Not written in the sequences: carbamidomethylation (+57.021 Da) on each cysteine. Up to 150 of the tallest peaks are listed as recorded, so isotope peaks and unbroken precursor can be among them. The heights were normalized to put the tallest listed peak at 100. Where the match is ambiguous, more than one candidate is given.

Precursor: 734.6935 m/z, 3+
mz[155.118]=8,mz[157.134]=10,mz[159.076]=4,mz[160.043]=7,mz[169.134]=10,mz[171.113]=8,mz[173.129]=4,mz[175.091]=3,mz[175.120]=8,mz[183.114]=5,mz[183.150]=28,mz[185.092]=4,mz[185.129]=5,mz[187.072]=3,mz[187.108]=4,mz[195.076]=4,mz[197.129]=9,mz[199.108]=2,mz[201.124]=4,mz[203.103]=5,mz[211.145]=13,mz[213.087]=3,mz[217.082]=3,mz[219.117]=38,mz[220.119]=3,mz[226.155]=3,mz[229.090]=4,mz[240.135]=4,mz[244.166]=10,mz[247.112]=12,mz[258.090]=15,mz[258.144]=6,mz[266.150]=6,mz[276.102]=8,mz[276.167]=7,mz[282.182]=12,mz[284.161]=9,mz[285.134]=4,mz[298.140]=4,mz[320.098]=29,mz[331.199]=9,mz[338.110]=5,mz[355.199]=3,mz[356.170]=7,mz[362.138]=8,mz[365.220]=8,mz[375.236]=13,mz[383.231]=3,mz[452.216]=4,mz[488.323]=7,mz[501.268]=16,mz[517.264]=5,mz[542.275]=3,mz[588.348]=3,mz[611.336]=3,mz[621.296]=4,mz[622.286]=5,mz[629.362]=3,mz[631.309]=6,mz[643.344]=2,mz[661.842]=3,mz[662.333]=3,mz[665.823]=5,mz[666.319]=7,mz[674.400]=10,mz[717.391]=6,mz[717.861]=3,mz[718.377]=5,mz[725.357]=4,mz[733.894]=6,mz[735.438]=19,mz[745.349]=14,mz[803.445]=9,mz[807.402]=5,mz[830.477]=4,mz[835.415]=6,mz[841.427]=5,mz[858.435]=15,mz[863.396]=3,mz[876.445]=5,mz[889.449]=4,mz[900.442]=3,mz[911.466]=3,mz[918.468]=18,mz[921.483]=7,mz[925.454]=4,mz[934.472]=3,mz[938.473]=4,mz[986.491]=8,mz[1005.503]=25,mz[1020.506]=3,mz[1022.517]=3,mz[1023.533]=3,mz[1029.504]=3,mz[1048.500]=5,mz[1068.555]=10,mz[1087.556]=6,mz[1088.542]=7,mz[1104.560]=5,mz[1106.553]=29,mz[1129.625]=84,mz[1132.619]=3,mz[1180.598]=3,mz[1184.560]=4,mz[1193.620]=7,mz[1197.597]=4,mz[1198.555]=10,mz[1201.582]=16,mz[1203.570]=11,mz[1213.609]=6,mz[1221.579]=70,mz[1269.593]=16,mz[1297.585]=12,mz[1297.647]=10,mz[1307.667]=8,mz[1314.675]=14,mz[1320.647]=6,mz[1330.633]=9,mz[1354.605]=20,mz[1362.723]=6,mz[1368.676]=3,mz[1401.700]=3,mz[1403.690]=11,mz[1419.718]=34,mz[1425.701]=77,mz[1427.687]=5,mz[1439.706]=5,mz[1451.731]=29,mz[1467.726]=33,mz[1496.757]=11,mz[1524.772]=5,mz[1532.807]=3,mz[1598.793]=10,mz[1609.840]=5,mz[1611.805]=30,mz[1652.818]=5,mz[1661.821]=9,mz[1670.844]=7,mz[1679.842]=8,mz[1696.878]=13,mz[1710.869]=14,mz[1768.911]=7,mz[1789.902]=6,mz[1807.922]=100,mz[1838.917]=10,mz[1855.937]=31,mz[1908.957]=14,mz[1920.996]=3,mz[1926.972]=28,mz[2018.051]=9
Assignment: GSMASVAFHLNTQLNNGESPK
Match probability: 99%
PTMs: none; Molecular formula: C93H148N28O32S; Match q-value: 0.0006; Order taken from the database: G1-S2, N11-T12, G17-E18, P20-K21
Fragment ions: 244.166 = y(2) | 331.199 = y(3) | 517.264 = y(5) | 631.309 = y(6) | 745.349 = y(7) | 858.435 = y(8) | 986.491 = y(9) | 1201.582 = y(11) | 1314.675 = y(12) | 1451.731 = y(13) | 1598.793 = y(14) | 835.415 = y(15)^2 | 1768.911 = y(16) | 1855.937 = y(17) | 1926.972 = y(18) | 1029.504 = y(19)^2 | 276.102 = b(3) | 226.155 = y(2)-H2O | 1184.560 = y(11)-NH3 | 1297.647 = y(12)-NH3 | 717.861 = y(13)-NH3^2 | 1652.818 = y(15)-NH3 | 876.445 = y(16)-NH3^2 | 1838.917 = y(17)-NH3 | 1908.957 = y(18)-H2O | 1020.506 = y(19)-H2O^2 | 258.090 = b(3)-H2O | 1439.706 = b(14)-H2O | 863.396 = b(17)-NH3^2 | 240.135 = internal ASV-H2O | 258.144 = internal ASV | 356.170 = internal AFH

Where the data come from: The sample analysed here came from Enterobacter cloacae. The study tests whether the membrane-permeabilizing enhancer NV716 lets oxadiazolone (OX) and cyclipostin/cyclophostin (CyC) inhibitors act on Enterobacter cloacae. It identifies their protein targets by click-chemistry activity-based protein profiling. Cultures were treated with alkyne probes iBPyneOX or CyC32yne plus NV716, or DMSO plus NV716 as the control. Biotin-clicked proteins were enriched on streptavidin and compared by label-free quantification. Enzymatic digestion was performed using trypsin. The instrument used was Q Exactive Plus. Charge deconvolution was applied to those fragments whose charge was readable.